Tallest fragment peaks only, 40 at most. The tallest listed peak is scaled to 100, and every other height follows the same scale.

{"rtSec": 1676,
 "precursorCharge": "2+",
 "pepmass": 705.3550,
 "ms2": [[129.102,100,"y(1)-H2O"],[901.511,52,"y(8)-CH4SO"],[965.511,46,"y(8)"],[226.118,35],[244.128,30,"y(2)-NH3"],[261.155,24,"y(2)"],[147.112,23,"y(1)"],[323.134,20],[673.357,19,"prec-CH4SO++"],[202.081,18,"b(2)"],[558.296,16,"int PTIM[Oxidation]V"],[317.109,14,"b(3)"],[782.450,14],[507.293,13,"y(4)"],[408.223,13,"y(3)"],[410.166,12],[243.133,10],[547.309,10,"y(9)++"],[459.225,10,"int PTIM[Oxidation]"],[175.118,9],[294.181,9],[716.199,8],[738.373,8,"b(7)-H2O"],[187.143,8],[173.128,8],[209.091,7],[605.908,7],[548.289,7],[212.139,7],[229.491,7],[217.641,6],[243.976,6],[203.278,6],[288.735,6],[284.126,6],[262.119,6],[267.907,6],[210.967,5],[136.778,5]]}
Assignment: SNDKPTIM[Oxidation]VFNK (prob. 99%)
Modifications: oxidation on M8
Calculated monoisotopic mass: 1408.7021 Da
Precursor mass error: -4.7 ppm
Explained intensity: 64%
Taxon: Flavobacterium johnsoniae

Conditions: This one is from Flavobacterium johnsoniae UW101. Sample details: strain: UW101; extract: SDS-PAGE gel bands, trypsin digest. Peptides were generated by digestion with trypsin. The instrument in this experiment was Orbitrap Fusion Lumos.